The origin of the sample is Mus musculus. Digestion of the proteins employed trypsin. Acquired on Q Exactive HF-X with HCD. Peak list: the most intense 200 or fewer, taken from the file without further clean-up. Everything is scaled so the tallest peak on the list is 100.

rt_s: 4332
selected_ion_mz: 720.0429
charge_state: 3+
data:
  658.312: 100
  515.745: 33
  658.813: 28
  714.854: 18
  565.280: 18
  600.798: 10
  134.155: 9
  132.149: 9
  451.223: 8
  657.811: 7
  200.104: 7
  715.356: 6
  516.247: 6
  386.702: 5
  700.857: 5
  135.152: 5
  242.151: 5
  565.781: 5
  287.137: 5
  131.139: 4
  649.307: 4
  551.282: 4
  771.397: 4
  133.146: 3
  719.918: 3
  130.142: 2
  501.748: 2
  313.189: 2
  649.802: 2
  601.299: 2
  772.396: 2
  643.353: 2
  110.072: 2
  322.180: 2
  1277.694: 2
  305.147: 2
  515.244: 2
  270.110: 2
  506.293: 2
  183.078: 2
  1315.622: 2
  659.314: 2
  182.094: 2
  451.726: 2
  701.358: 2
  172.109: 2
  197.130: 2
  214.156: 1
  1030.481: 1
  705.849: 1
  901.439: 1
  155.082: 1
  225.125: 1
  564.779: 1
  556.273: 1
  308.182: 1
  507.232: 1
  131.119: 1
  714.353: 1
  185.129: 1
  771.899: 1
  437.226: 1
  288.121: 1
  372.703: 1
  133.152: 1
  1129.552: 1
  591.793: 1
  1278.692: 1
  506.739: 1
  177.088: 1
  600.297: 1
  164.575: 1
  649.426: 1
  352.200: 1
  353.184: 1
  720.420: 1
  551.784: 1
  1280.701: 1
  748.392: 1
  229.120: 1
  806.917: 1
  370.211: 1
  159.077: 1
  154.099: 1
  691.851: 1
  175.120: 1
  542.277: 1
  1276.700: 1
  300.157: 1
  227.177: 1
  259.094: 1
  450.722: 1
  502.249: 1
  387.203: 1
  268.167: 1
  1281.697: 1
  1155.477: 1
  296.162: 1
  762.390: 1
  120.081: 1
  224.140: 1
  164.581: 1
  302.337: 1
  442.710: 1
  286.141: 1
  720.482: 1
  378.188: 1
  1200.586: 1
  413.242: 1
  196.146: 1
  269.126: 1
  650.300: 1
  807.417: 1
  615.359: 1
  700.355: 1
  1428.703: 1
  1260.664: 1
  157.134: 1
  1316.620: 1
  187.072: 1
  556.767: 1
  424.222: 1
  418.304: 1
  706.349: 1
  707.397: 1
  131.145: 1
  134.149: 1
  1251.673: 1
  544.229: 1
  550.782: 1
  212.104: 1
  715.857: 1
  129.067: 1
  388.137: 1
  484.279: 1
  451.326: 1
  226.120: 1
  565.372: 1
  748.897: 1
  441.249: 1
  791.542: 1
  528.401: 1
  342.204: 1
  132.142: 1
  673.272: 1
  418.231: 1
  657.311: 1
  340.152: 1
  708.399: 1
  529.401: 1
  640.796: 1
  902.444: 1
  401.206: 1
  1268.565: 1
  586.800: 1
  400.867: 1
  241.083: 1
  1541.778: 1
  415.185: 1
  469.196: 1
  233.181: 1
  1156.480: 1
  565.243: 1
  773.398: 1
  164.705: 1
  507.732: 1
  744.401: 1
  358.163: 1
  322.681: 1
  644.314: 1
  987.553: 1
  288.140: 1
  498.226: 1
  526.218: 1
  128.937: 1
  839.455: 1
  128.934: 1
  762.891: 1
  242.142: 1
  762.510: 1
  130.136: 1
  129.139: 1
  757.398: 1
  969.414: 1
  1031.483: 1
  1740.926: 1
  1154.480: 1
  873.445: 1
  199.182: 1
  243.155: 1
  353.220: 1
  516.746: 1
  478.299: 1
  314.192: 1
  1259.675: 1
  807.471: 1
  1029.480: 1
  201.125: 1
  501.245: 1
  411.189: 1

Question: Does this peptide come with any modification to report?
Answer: Yes. To be listed: a TMTpro tag on the N-terminus.

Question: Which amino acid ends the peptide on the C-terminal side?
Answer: S, that is, serine.

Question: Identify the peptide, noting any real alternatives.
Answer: [+304.2071]-SNHEEEVADLLAQIQAS
Confidence in the match: 99%

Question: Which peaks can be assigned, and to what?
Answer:
  110.072 imm(H)
  129.139 reporter ion
  130.136 reporter ion
  130.142 reporter ion
  131.139 reporter ion
  131.145 reporter ion
  132.142 reporter ion
  132.149 reporter ion
  133.146 reporter ion
  133.152 reporter ion
  134.149 reporter ion
  134.155 reporter ion
  135.152 reporter ion
  157.134 internal-LA-CO
  159.077 y2-H2O
  172.109 internal-AQ-CO
  177.088 y2
  185.129 internal-LA
  187.072 internal-AD
  199.182 internal-LL-CO
  200.104 internal-AQ
  201.125 internal-EV-CO
  214.156 internal-QI-CO
  227.177 internal-LL
  229.120 internal-EV
  241.083 internal-EE-H2O
  242.151 internal-QI
  243.155 internal-QI M+1
  259.094 internal-EE
  286.141 internal-VAD
  287.137 y3-H2O
  288.121 y3-NH3
  288.140 y3-H2O M+1
  300.157 internal-EVA
  305.147 y3
  313.189 internal-LAQ
  314.192 internal-LAQ M+1
  322.180 b3²⁺
  322.681 b3²⁺ M+1
  340.152 internal-EEV-H2O
  342.204 internal-DLL
  358.163 internal-EEV
  370.211 internal-QIQ
  378.188 b4-NH3²⁺
  386.702 b4²⁺
  387.203 b4²⁺ M+1
  388.137 internal-EEE
  401.206 y4-NH3
  413.242 internal-ADLL
  415.185 internal-EVAD
  418.231 y4
  441.249 internal-AQIQ
  442.710 b5-NH3²⁺
  451.223 b5²⁺
  451.726 b5²⁺ M+1
  478.299 a2
  506.293 b2
  506.739 b6-H2O²⁺
  507.232 b6-NH3²⁺
  507.732 b6-NH3²⁺ M+1
  515.745 b6²⁺
  516.247 b6²⁺ M+1
  516.746 b6²⁺ M+2
  556.273 b7-H2O²⁺
  556.767 b7-NH3²⁺
  565.280 b7²⁺
  565.781 b7²⁺ M+1
  591.793 b8-H2O²⁺
  600.297 y6-NH3
  600.798 b8²⁺
  601.299 b8²⁺ M+1
  615.359 a3
  643.353 b3
  649.307 b9-H2O²⁺
  658.312 b9²⁺
  658.813 b9²⁺ M+1
  659.314 b9²⁺ M+2
  705.849 b10-H2O²⁺
  706.349 b10-H2O²⁺ M+1
  714.854 b10²⁺
  715.356 b10²⁺ M+1
  715.857 b10²⁺ M+2
  762.390 b11-H2O²⁺
  762.891 b11-H2O²⁺ M+1
  771.397 b11²⁺
  771.899 b11²⁺ M+1
  806.917 b12²⁺
  807.417 b12²⁺ M+1
  873.445 a5
  901.439 b5
  902.444 b5 M+1
  1030.481 b6
  1031.483 b6 M+1
  1129.552 b7
  1200.586 b8
  1315.622 b9
  1316.620 b9 M+1
  1428.703 b10
  1541.778 b11

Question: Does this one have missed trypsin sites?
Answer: Zero.

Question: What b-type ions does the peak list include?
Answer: b2, b3, b4, b5, b6, b7, b8, b9, b10, b11 and b12.

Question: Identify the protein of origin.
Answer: Neurofilament medium polypeptide (Nefm, P08553), residues 234 to 250.